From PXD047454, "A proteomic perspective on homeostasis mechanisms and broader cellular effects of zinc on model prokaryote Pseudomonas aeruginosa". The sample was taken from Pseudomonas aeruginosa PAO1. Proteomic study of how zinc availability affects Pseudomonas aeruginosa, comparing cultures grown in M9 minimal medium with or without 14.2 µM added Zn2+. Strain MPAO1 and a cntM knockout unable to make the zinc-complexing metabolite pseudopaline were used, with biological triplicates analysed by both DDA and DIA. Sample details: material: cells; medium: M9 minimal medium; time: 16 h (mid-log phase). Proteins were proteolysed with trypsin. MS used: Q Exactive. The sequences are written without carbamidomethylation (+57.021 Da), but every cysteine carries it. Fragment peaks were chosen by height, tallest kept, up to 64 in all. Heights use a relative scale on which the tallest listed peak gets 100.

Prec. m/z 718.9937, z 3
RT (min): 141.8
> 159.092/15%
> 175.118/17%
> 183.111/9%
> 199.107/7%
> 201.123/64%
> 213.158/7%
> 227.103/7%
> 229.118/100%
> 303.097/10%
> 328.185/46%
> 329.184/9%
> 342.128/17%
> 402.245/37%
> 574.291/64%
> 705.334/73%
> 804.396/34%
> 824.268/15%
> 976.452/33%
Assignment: VEVVTPEDYM(+15.99)GDVMGDLNR
Confidence in the match: 0.90
Alternatives: nothing close
PTMs: oxidation on M10; Chemical formula: C90H143N23O34S2; Matched intensity: 89%; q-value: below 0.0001
Marked peaks: 175.118 -> y1; 199.107 -> TP internal; 201.123 -> a2; 227.103 -> PE internal; 229.118 -> b2; 328.185 -> b3; 342.128 -> PED internal; 402.245 -> y3; 574.291 -> y5; 705.334 -> y6; 804.396 -> y7; 976.452 -> y9